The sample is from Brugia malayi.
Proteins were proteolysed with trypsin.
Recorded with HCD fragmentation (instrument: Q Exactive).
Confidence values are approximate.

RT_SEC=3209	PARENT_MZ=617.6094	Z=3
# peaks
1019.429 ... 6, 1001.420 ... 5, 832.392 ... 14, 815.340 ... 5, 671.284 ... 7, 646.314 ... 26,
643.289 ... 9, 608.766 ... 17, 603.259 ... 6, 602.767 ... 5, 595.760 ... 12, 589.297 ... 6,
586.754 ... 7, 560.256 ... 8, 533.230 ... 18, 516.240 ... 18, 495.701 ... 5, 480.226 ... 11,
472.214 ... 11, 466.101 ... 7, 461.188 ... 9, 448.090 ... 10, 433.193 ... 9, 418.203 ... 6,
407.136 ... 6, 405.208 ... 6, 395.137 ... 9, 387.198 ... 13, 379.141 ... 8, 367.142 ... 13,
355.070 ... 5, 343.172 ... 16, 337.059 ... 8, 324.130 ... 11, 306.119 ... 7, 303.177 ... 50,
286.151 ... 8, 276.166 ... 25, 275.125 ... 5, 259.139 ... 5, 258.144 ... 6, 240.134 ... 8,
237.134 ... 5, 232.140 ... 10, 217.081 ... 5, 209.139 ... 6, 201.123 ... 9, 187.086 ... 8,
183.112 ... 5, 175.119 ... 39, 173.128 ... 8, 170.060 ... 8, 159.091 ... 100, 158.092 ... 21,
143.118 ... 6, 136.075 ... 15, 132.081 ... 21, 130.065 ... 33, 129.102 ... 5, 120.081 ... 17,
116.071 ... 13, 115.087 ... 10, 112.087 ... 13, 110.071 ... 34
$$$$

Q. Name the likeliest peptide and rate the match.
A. GEHHVADSWWIDDQR [0.99]

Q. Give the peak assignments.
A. immonium H 110.071, immonium R-NH3 112.087, y1-NH3 158.092, immonium W 159.091, y1 175.119, HV-CO internal 209.139, HV internal 237.134, HH internal 275.125, y2-NH3 286.151, y2 303.177, b3-H2O 306.119, b3 324.130, y3 418.203, a4 433.193, b4 461.188, y4 533.230, b5 560.256, b10++ 603.259, y5 646.314, b8-H2O 815.340, y6 832.392, b9-H2O 1001.420, b9 1019.429

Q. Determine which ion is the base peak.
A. Identity of m/z 159.091: immonium W - the immonium ion of tryptophan.

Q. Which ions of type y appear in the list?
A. y1, y2, y3, y4, y5 and y6.

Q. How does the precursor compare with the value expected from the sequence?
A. Compared with the calculated m/z (617.6117), the error amounts to -3.7 ppm.

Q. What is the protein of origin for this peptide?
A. Major allergen (Q9BJC9), residues 184 to 198; number of other genes with the same peptide: 1.